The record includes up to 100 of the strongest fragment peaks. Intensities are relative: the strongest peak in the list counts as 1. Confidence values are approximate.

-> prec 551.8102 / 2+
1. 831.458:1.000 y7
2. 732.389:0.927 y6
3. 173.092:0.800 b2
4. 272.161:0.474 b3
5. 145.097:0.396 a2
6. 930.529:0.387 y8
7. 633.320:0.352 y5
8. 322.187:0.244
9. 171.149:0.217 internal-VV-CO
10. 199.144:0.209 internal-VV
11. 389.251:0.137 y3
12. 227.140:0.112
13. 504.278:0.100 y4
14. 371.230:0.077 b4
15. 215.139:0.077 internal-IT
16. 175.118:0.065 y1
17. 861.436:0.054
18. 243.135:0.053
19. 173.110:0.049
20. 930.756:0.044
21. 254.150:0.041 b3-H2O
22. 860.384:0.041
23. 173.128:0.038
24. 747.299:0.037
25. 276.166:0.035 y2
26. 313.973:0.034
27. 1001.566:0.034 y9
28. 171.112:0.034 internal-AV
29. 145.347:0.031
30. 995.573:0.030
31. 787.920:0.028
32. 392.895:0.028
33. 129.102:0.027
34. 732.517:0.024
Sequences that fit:
1. TAVVVEDITR 99%
Modifications: none
Monoisotopic mass: 1101.6030 Da
Mass error: +2.6 ppm
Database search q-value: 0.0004
From protein: Uncharacterized protein (BV898_01950, A0A1W0XAJ1)
Position in protein: 116-125
Organism: Hypsibius exemplaris

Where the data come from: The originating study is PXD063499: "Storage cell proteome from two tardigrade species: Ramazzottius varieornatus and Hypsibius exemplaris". Organisms in this study: Ramazzottius varieornatus and Hypsibius exemplaris. Two tardigrade species with different desiccation tolerance were compared by proteomics of their isolated storage cells, aiming to identify protein differences that could explain the tolerance disparity. Storage cells were isolated from starved adult animals of each species. Sample conditions: material: storage cells; treatment: starved 48 h. The digest was prepared with trypsin. The mass spectrometer used was Orbitrap Exploris 480, with HCD as the fragmentation method.